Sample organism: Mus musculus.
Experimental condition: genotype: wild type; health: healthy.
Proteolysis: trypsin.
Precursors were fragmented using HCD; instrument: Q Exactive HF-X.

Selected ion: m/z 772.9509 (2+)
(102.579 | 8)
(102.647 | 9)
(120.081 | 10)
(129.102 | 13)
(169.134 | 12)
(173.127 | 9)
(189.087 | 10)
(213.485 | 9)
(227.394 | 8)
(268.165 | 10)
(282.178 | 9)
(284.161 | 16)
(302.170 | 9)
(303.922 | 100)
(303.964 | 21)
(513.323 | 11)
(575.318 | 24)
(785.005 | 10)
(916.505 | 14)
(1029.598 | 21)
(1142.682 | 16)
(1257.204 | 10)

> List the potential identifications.
  TSLTLLDLIWLEK (almost certain, 99%)

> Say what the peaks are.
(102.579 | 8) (none)
(102.647 | 9) (none)
(120.081 | 10) (none)
(129.102 | 13) (y(1)-H2O+)
(169.134 | 12) (none)
(173.127 | 9) (none)
(189.087 | 10) (b(2)+)
(213.485 | 9) (none)
(227.394 | 8) (none)
(268.165 | 10) (none)
(282.178 | 9) (none)
(284.161 | 16) (b(3)-H2O+)
(302.170 | 9) (b(3)+)
(303.922 | 100) (none)
(303.964 | 21) (none)
(513.323 | 11) (none)
(575.318 | 24) (y(4)+)
(785.005 | 10) (none)
(916.505 | 14) (y(7)+)
(1029.598 | 21) (y(8)+)
(1142.682 | 16) (y(9)+)
(1257.204 | 10) (none)